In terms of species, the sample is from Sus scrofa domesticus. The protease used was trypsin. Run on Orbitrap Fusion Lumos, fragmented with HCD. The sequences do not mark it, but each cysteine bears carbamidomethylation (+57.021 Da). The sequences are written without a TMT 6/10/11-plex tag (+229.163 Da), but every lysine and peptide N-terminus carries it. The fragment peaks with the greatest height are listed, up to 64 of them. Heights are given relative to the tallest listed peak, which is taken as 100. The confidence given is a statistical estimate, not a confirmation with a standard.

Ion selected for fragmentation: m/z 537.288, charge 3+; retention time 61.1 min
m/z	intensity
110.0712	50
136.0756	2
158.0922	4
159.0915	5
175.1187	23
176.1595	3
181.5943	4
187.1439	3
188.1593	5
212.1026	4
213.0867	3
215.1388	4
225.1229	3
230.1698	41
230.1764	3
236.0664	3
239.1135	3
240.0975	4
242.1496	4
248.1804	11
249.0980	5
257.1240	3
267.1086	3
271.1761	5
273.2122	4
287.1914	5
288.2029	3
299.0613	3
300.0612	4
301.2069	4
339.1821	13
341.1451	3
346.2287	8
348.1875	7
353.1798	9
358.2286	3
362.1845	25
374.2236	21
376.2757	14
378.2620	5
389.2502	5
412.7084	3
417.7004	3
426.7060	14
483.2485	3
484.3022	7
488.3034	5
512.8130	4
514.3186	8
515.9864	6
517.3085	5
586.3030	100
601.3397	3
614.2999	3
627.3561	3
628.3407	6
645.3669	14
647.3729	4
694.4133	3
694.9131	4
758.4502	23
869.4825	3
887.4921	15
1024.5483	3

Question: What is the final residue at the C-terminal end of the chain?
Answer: Arginine, R.

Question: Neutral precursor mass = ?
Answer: By the relation M = (m/z − 1.00728) × 3, M is 1608.842 Da.

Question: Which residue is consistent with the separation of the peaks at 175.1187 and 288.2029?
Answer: Spacing 113.0842 -> leucine or isoleucine (L/I), residue mass 113.0841.

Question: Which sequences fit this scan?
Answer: GSPDHELQQTIR
Conf.: 0.99

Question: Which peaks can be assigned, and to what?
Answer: 110.0712 [imm(H)], 158.0922 [y1-NH3], 175.1187 [y1], 187.1439 [TI-CO internal], 213.0867 [PD internal], 215.1388 [TI internal], 230.1698 [intact tag], 239.1135 [HE-CO internal], 242.1496 [LQ internal], 249.0980 [HE-H2O internal], 257.1240 [QQ internal], 267.1086 [HE internal], 271.1761 [y2-NH3], 287.1914 [b1], 288.2029 [y2], 346.2287 [a2], 353.1798 [b5-H2O²⁺], 362.1845 [b5²⁺], 374.2236 [b2], 389.2502 [y3], 417.7004 [b6-H2O²⁺], 426.7060 [b6²⁺], 483.2485 [b7²⁺], 517.3085 [y4], 586.3030 [b4], 627.3561 [y5-H2O], 628.3407 [y5-NH3], 645.3669 [y5], 758.4502 [y6], 869.4825 [y7-H2O], 887.4921 [y7], 1024.5483 [y8]